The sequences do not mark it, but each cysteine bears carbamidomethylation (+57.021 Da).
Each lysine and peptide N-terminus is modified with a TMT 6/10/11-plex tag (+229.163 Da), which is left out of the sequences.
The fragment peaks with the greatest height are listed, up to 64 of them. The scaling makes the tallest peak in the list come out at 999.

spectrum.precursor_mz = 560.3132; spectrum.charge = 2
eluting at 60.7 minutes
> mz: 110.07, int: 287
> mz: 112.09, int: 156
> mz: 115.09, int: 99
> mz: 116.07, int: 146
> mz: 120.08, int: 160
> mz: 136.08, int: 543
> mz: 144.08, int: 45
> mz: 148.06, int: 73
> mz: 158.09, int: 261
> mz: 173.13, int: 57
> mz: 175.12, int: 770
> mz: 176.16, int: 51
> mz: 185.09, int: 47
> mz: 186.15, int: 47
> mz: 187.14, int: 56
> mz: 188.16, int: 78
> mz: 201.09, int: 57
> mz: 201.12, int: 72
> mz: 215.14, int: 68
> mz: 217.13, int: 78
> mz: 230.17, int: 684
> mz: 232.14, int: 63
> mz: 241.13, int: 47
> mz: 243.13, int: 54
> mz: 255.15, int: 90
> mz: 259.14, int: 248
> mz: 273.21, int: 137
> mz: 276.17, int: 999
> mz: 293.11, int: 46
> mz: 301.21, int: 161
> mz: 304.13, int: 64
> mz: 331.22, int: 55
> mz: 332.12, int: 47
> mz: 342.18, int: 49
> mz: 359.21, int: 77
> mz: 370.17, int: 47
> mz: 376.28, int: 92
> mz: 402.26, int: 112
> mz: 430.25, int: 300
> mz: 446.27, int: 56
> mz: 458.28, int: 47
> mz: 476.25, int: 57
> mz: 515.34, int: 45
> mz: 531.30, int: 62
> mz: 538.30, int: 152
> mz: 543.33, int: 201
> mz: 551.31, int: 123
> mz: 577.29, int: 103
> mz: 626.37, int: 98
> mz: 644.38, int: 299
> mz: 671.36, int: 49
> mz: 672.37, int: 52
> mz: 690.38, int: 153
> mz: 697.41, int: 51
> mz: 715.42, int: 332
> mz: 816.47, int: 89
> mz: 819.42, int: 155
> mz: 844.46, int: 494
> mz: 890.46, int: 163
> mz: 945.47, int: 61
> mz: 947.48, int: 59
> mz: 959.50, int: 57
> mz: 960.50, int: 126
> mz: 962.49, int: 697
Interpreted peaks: y1 +R 175.12, y2 +T 276.17, y4 +AE 476.25, y5 +T 577.29, y6 +L 690.38, y7 +E 819.42, b1 +A 301.21, b2 +E 430.25, b3 +L 543.33, b4 +T 644.38, b5 +A 715.42, b6 +E 844.46, y1-NH3 158.09, y2-NH3 259.14, y6-H2O 672.37, b4-H2O 626.37, b5-H2O 697.41, a1 273.21, a2 402.26, a3 515.34, a6 816.47, parent-H2O++ 551.31, internal-LT-CO 187.14, internal-AE 201.09, internal-LT 215.14, internal-EL 243.13, immonium R-NH3 112.09, cleaved tag 230.17
Best match: AELTAETR - 0.99
Elemental formula: C44[13C]4H83N12[15N]O17
Calculated mass: 1118.6134 Da
Error: -1.4 ppm
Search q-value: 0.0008
Measured neutral mass: 1118.612 Da
Order taken from the database: none

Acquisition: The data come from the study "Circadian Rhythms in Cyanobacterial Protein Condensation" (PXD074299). Source species: Synechococcus elongatus PCC 7942 = FACHB-805. Proteins were proteolysed with trypsin. Fragmentation by HCD; spectra measured on Orbitrap Fusion Lumos.